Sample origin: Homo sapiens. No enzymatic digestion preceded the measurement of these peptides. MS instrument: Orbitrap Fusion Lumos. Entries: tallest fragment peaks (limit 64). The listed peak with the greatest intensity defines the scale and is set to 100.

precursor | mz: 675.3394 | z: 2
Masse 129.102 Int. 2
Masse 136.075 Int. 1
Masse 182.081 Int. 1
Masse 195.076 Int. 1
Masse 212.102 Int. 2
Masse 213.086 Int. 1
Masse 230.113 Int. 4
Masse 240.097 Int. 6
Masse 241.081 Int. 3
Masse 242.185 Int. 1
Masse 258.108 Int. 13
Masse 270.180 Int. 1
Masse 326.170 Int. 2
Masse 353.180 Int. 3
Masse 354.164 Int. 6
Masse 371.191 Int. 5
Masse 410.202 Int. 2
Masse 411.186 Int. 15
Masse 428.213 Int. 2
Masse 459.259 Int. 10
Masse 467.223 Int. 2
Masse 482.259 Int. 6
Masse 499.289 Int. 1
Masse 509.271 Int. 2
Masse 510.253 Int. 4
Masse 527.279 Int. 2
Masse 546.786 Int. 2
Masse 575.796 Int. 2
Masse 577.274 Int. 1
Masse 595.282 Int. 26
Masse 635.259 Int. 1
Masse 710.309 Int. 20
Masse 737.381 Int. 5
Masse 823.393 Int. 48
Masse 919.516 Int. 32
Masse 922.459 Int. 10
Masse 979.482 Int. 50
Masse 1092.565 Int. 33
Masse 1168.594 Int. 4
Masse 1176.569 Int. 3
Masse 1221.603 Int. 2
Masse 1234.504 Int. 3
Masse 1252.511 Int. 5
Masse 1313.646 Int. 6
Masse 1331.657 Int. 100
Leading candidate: QEIGVLDQREY
Estimated confidence: near certain, 99%
Mods: none | Calculated mass: 1348.6623 Da | Intensity explained: 61% | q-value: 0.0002 | Precursor neutral mass: 1348.664 Da | Residues the ladder does not order: R9-E10
Interpreted peaks: 979.482 y8 | 823.393 y6 | 1092.565 y9 | 595.282 y4 | 710.309 y5 | 411.186 b4-NH3 | 258.108 b2 | 922.459 y7 | 354.164 b3-NH3 | 240.097 b2-H2O | 371.191 b3 | 737.381 b7-H2O | 230.113 a2 | 510.253 b5-NH3 | 1168.594 b10 | 241.081 b2-NH3 | 353.180 b3-H2O | 428.213 b4 | 509.271 b5-H2O | 1221.603 y10 | 467.223 y3 | 410.202 b4-H2O | 546.786 y9(2+) | 575.796 b10-H2O(2+) | 527.279 b5 | 182.081 y1 | 136.075 imm(Y) | 499.289 a5 | 270.180 internal IGV | 577.274 y4-H2O